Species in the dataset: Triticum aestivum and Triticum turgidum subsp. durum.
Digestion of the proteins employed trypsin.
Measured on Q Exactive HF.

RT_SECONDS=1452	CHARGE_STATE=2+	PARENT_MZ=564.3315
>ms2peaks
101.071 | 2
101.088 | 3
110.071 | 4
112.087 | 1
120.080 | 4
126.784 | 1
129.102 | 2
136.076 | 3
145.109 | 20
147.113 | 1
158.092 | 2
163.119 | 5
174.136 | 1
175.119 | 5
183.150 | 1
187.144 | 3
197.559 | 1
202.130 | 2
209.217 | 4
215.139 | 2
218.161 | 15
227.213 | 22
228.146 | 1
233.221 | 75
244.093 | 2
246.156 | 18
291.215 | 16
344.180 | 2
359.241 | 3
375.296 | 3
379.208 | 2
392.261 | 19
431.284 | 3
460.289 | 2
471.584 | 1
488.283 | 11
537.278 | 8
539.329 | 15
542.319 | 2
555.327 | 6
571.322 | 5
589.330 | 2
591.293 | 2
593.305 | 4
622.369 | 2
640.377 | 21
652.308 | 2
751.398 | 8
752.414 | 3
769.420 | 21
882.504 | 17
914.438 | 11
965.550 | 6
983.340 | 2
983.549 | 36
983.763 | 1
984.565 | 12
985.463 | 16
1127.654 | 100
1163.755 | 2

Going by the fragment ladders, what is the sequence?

Precursor: m/z 564.3315; charge: 2+; neutral mass: 1126.648 Da.

y ions, from the C-terminus, starting at water plus a proton (19.018):
y1 291.215: +272.197 = K(+144.10)
y2 392.261: +101.046 = T
y3 539.329: +147.068 = F
y4 640.377: +101.048 = T
y5 769.420: +129.043 = E
y6 882.504: +113.084 = L/I
Step from the last y ion to MH+: 245.15 = T with the terminal +144.10

From a start of one proton (1.007), the b ions read from the N-terminal end:
b1 246.156: +245.149 = T with the terminal +144.10
b2 359.241: +113.085 = L/I
b3 488.283: +129.042 = E
b4 589.330: +101.047 = T
From the last b ion to the whole peptide (MH+ - H2O): 520.32 = a gap (residues unknown)

Peptide matched to the spectrum: [+144.1021]-TIETFTK[+144.1021], computed mass 1126.648 Da. These steps cannot tell L from I.

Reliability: very high
What each peak is: 291.215 = y1+ | 392.261 = y2+ | 539.329 = y3+ | 640.377 = y4+ | 769.420 = y5+ | 882.504 = y6+ | 246.156 = b1+ | 359.241 = b2+ | 488.283 = b3+ | 589.330 = b4+ | 622.369 = y4-H2O+ | 571.322 = b4-H2O+ | 218.161 = a1+ | 460.289 = a3+ | 555.327 = precursor-H2O++ | 1127.654 = precursor+ | 344.180 = int(IET) | 120.080 = imm F | 145.109 = whole tag